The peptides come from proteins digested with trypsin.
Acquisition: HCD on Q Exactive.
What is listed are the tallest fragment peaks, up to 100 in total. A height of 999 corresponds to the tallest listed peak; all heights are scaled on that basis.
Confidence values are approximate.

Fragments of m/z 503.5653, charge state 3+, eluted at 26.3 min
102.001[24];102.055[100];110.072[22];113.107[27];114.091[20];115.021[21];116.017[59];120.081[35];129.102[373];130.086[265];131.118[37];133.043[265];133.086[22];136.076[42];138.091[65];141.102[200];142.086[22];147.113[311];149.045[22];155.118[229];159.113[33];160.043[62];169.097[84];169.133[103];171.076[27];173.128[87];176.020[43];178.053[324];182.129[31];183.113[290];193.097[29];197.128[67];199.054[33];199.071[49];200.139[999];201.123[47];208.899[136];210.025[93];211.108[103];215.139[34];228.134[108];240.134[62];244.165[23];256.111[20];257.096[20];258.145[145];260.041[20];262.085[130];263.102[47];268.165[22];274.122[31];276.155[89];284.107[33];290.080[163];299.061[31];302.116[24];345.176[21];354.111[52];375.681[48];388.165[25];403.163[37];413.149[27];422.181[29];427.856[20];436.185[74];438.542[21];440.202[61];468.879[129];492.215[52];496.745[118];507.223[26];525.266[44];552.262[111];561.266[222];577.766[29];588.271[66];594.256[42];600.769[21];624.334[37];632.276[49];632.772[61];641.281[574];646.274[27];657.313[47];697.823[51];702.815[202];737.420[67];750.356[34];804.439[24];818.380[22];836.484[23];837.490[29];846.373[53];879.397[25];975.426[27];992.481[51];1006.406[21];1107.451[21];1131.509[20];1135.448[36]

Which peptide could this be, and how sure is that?
NLC(+57.02)ELERSAC(+57.02)EK
P(correct): 99%

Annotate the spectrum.
102.055 E immonium
129.102 y1-H2O+
130.086 y1-NH3+
133.043 C(cam) immonium
147.113 y1+
200.139 a2+
211.108 b2-NH3+
228.134 b2+
258.145 y2-H2O+
262.085 C(+57.02)E-CO internal
274.122 LC(+57.02) internal
276.155 y2+
290.080 C(+57.02)E internal
375.681 y6++
388.165 b3+
403.163 LC(+57.02)E internal
427.856 y10+++
436.185 y3+
440.202 y7++
496.745 y8++
507.223 y4+
552.262 y9-H2O++
561.266 y9++
594.256 y5+
632.276 y10-H2O++
632.772 y10-NH3++
641.281 y10++
697.823 y11++
750.356 y6+
879.397 y7+
992.481 y8+